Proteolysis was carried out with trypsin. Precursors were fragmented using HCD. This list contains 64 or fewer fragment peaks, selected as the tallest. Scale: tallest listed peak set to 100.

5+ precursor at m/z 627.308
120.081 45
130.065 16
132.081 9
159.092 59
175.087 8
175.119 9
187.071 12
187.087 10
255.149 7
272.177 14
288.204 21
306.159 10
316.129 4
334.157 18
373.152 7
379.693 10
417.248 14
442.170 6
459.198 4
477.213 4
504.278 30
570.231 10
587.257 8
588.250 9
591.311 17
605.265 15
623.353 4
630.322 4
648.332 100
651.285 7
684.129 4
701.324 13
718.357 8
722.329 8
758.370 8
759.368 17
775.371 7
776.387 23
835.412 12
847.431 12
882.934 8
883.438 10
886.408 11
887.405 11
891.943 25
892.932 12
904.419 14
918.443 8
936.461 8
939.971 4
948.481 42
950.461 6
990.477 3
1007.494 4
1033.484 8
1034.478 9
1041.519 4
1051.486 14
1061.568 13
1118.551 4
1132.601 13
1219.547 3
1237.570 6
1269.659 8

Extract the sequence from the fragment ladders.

The uncharged mass of the precursor at m/z 627.308 (5+) is 3131.504 Da.

Beginning at water plus a proton (19.018), read the y ions from the C-terminus:
y1 175.119: +156.101 = R
y2 288.204: +113.085 = L/I
y3 417.248: +129.044 = E
y4 504.278: +87.030 = S
y5 591.311: +87.033 = S
y6 648.332: +57.021 = G
y7 776.387: +128.055 = Q
y8 847.431: +71.044 = A
y9 948.481: +101.050 = T
y10 1061.568: +113.087 = L/I
y11 1132.601: +71.033 = A
y12 1269.659: +137.058 = H
How far from the last y ion to MH+? 1862.85 = a stretch of undetermined residues

Series: b; read from: N-terminus; start: a proton (1.007):
b? 477.213: +476.206 = a stretch of undetermined residues
b? 605.265: +128.052 = Q
b? 718.357: +113.092 = L/I
b? 775.371: +57.014 = G
b? 904.419: +129.048 = E
b? 1051.486: +147.067 = F
b? 1237.570: +186.084 = W

b 1237.570 plus y 1269.659 differs from the neutral mass plus two protons by 626.29 = a stretch of undetermined residues

Reading, N- to C-terminus: [gap 476.206]QLGEFW[gap 626.29]HALTAQGSSELR (unresolved stretches are given as masses). Leu and Ile weigh the same, so both are written L.

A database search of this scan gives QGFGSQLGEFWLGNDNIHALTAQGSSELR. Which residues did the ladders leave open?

476.206 Da is QGFGS, whose residues add up to 476.202.
626.29 Da is LGNDNI, whose residues add up to 626.302.
The whole peptide comes to 3131.506 Da, against 3131.504 measured.

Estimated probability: 99%
Peak labels: 120.081 immonium F | 159.092 immonium W | 175.119 y1 | 187.071 internal-GE | 288.204 y2 | 306.159 internal-FW-CO | 316.129 b3-NH3 | 334.157 internal-FW | 373.152 b4-NH3 | 379.693 y7-H2O²⁺ | 417.248 y3 | 459.198 b5-H2O | 477.213 b5 | 504.278 y4 | 587.257 b6-H2O | 588.250 b6-NH3 | 591.311 y5 | 605.265 b6 | 630.322 y6-H2O | 648.332 y6 | 701.324 b7-NH3 | 718.357 b7 | 759.368 y7-NH3 | 775.371 b8 | 776.387 y7 | 847.431 y8 | 882.934 y17-H2O²⁺ | 883.438 y17-NH3²⁺ | 886.408 b9-H2O | 887.405 b9-H2O 13C | 891.943 y17²⁺ | 904.419 b9 | 939.971 y18-NH3²⁺ | 948.481 y9 | 1033.484 b10-H2O | 1041.519 y19²⁺ | 1051.486 b10 | 1061.568 y10 | 1132.601 y11 | 1219.547 b11-H2O | 1237.570 b11 | 1269.659 y12